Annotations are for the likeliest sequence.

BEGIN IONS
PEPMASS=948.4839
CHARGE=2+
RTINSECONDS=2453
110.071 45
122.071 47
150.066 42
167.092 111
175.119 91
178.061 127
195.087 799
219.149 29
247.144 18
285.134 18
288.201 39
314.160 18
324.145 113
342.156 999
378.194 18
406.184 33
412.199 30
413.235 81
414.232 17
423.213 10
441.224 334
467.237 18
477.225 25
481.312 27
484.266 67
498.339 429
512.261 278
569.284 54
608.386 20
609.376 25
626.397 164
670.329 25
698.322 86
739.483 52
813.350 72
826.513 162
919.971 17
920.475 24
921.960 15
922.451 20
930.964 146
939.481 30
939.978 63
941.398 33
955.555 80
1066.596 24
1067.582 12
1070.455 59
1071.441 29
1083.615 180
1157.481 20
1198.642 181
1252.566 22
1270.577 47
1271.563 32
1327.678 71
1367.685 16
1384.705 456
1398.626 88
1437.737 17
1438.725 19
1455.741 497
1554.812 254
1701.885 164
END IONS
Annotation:
175.119  y1
288.201  y2
498.339  y4
626.397  y5
739.483  y6
826.513  y7
955.555  y8
1083.615  y9
1198.642  y10
1327.678  y11
1384.705  y12
1455.741  y13
1554.812  y14
1701.885  y15
919.971  y16(2+)
195.087  b2
342.156  b3
441.224  b4
512.261  b5
569.284  b6
698.322  b7
813.350  b8
1070.455  b10
1157.481  b11
1270.577  b12
1398.626  b13
481.312  y4-NH3
609.376  y5-NH3
1066.596  y9-NH3
1367.685  y12-NH3
1437.737  y13-H2O
1438.725  y13-NH3
324.145  b3-H2O
423.213  b4-H2O
1252.566  b12-H2O
167.092  a2
314.160  a3
484.266  a5
670.329  a7
939.481  precursor-H2O(2+)
939.978  precursor-NH3(2+)
219.149  internal FV-CO
247.144  internal FV
285.134  internal HF
110.071  imm H
920.475  y16(2+) M+1
ID: GHFVAGEDQESIQPLLR
Certainty: confident
Mods: none | Monoisotopic mass: 1894.9537 Da | Precursor mass error: -0.3 ppm | Share of listed intensity explained: 90% | Cleavages seen: 15 of 16 | Protein match: Proline dehydrogenase 1, mitochondrial (PRODH, O43272) | Residues: 115-131 | Species: Homo sapiens | Observed mass: 1894.953 Da

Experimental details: Taxon: Homo sapiens. Fragmentation technique: HCD.